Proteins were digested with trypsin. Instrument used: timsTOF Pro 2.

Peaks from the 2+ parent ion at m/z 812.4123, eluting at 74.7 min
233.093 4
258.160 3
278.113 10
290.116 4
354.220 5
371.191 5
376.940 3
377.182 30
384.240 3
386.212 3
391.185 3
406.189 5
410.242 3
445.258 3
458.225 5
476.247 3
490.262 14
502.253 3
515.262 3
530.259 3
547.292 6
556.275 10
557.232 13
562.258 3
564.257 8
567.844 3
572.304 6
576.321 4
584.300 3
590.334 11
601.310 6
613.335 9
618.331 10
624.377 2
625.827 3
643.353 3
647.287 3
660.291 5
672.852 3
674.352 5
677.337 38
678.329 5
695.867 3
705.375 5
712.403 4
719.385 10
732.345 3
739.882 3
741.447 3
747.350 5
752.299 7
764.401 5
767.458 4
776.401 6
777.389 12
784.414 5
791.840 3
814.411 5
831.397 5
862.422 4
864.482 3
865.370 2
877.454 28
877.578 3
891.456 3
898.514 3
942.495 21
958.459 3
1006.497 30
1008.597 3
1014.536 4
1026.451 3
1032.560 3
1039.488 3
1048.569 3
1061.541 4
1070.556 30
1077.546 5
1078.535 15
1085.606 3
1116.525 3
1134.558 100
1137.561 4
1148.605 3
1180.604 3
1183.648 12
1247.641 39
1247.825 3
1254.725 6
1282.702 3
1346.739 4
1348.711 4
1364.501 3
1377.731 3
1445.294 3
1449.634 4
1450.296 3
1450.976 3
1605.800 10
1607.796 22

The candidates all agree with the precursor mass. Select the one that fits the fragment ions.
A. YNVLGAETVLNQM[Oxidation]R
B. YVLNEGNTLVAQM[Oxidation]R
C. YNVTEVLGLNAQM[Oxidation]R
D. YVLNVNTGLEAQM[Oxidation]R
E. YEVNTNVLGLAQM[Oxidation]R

The answer is A. Number of matched b and y ions: 13 for A, 2 for B, 3 for C, 2 for D and 0 for E.

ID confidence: high
Annotated peaks: 278.11 [b2], 371.19 [LGAE internal], 377.18 [b3], 386.21 [y3-CH4SO], 490.26 [b4], 530.26 [b5-NH3], 547.29 [b5], 564.26 [y4], 590.33 [a6], 618.33 [b6], 677.34 [y5], 776.40 [y6], 831.40 [b8-NH3], 877.45 [y7], 942.50 [y8-CH4SO], 1006.50 [y8], 1070.56 [y10-CH4SO], 1077.55 [y9], 1134.56 [y10], 1183.65 [y11-CH4SO], 1247.64 [y11]